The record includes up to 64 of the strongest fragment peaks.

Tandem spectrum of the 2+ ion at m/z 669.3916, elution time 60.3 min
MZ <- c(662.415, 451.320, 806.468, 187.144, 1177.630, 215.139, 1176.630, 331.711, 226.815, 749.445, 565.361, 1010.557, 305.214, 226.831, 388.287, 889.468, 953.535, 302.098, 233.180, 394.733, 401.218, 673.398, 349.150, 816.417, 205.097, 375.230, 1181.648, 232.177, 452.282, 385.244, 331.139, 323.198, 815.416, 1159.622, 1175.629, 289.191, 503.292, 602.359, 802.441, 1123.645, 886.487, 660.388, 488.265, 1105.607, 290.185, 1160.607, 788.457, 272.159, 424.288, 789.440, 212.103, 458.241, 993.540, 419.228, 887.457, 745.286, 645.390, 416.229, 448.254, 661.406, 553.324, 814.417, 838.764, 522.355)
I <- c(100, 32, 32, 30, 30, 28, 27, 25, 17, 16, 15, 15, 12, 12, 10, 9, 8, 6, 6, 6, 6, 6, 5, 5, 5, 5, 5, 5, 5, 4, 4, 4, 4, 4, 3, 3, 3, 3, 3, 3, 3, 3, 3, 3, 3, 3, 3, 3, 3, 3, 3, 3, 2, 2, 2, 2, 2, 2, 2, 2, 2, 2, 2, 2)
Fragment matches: 451.320 = y1 | 565.361 = y2 | 662.415 = y3 | 749.445 = y4 | 806.468 = y5 | 953.535 = y6 | 1010.557 = y7 | 1123.645 = y8 | 215.139 = b2 | 385.244 = b4 | 887.457 = b9 | 645.390 = y3-NH3 | 788.457 = y5-H2O | 789.440 = y5-NH3 | 394.733 = y5-H2O(2+) | 553.324 = y8-H2O(2+) | 187.144 = a2 | 660.388 = precursor-H2O(2+) | 205.097 = internal-GF | 212.103 = internal-PN | 349.150 = internal-GFGS | 305.214 = whole tag
Match: TIIGFGSPNK(tmtpro)
Estimated confidence: 0.99
Elemental formula: C55[13C]7H101N13[15N]2O17 | Matched intensity: 57% | Measured neutral mass: 1336.769 Da

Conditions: The digest was prepared with trypsin. The mass spectrometer used for acquisition was Orbitrap Fusion Lumos.